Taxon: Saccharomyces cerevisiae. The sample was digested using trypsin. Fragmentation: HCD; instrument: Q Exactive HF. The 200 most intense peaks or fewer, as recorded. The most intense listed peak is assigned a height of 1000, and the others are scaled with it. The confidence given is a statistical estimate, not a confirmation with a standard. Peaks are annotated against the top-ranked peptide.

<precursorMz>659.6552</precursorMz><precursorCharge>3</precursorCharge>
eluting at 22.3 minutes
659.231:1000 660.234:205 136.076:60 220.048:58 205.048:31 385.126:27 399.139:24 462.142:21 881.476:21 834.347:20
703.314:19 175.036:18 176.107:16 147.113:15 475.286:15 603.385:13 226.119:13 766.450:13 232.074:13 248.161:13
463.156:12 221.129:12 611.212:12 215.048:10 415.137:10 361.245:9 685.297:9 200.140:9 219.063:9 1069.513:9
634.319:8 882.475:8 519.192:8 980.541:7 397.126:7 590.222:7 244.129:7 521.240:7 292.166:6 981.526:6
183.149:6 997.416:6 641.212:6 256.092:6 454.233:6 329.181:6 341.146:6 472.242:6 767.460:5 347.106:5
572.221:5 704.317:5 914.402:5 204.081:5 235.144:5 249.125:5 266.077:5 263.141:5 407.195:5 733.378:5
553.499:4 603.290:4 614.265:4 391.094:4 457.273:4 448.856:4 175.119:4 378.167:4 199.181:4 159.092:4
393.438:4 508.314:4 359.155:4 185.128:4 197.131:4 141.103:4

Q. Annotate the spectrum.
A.
- y1, 147.113
- y2, 248.161
- y3, 361.245
- y4, 475.286
- y5, 603.385
- y6, 766.450
- y7, 881.476
- y8, 980.541
- b2, 232.074
- b3, 347.106
- b5, 590.222
- b6, 703.314
- b7, 834.347
- b8, 997.416
- y4-H2O, 457.273
- b5-H2O, 572.221
- b6-H2O, 685.297
- a2, 204.081
- internal-NIT, 329.181
- internal-DDK, 359.155
- internal-YVD, 378.167
- internal-C[Carbamidomethyl]DD, 391.094
- internal-DYK, 407.195
- internal-DDKI, 472.242
- Y immonium, 136.076
- b6 isotope, 704.317
- y6 isotope, 767.460
- y7 isotope, 882.475

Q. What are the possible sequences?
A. AC[Carbamidomethyl]DDKIMYVDYKNITK 99%

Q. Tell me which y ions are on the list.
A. y1, y2, y3, y4, y5, y6, y7 and y8.